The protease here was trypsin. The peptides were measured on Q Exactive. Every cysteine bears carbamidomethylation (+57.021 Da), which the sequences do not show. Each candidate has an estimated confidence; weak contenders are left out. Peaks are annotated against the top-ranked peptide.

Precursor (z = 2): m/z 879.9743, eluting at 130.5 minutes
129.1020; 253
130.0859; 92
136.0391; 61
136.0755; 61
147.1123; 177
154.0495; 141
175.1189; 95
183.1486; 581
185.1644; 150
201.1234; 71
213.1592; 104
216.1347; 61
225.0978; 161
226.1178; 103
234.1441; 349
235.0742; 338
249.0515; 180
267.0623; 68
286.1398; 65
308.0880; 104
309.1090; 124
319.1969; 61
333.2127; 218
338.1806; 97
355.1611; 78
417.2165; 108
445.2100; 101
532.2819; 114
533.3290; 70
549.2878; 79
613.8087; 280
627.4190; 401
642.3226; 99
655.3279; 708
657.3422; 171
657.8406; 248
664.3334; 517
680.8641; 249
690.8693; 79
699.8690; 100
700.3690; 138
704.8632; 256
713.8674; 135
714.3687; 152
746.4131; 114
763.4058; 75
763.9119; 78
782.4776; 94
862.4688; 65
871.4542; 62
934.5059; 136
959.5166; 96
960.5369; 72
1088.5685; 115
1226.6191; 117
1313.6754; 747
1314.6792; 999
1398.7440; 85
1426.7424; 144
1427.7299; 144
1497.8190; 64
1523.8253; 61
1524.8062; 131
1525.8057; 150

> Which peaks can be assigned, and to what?
147.1123 (y1+ +K), 234.1441 (y2+ +S), 333.2127 (y3+ +V), 533.3290 (y5+ +TV), 680.8641 (y11++), 213.1592 (b2+ +VL), 934.5059 (b8+), 549.2878 (b9++ +Y), 1226.6191 (b10+ +E), 613.8087 (b10++), 664.3334 (b11++ +T), 1426.7424 (b12+ +V), 713.8674 (b12++), 1525.8057 (b13+ +V), 763.4058 (b13++), 129.1020 (y1-H2O+), 130.0859 (y1-NH3+), 216.1347 (y2-H2O+), 655.3279 (b11-H2O++), 704.8632 (b12-H2O++), 185.1644 (a2+), 871.4542 (precursor-NH3++), 136.0755 (imm Y), 714.3687 (b12++ isotope), 763.9119 (b13++ isotope)

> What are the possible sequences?
VLADIREHYETVVSK, probability 99%